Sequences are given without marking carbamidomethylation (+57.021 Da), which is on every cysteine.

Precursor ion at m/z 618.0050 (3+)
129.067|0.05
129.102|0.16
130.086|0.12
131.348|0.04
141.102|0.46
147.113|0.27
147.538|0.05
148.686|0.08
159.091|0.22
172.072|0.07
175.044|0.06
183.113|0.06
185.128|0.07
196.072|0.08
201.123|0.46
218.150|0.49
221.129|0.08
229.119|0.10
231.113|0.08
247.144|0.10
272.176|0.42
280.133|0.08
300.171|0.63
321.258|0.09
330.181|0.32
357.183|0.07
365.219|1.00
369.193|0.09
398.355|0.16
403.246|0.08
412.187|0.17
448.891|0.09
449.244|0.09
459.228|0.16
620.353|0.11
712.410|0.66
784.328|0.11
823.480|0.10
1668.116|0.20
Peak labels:
ion	m/z
y(1)-H2O	129.102
y(1)-NH3	130.086
y(1)	147.113
Imm-W	159.091
int. NG	172.072
y(3)++	183.113
int. LA	185.128
y(2)-NH3	201.123
y(2)	218.150
int. DI	229.119
int. VF	247.144
a(2)	272.176
b(2)	300.171
y(3)	365.219
y(6)	712.410
Possible identities:
* IWISNGGLADIFTVFAK 0.90
Mods: none
Precursor mass error: +0.1 ppm
Intensity explained: 62%
Bonds covered: 5 of 16
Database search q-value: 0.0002
Protein: Very long-chain specific acyl-CoA dehydrogenase, mitochondrial (Acadvl, P50544)
Protein positions: 249-265
Organism: Mus musculus
Order not shown by the fragments: I1-W2, I3-I11, F12-V14

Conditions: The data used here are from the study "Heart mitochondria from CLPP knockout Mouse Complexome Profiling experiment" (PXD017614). The sample was prepared from Mus musculus. Digitonin-solubilized mitochondria, BN-PAGE, 60 gel slices per lane, in-gel trypsin digestion, nanoLC-MS/MS on Q Exactive, positive mode, data-dependent top 20. Conditions of this sample: material: heart mitochondria; extract: digitonin, BN-PAGE gel slices. The digest was prepared with trypsin. MS instrument: Q Exactive. Where isotope peaks gave a fragment's charge, it was converted to its singly charged m/z.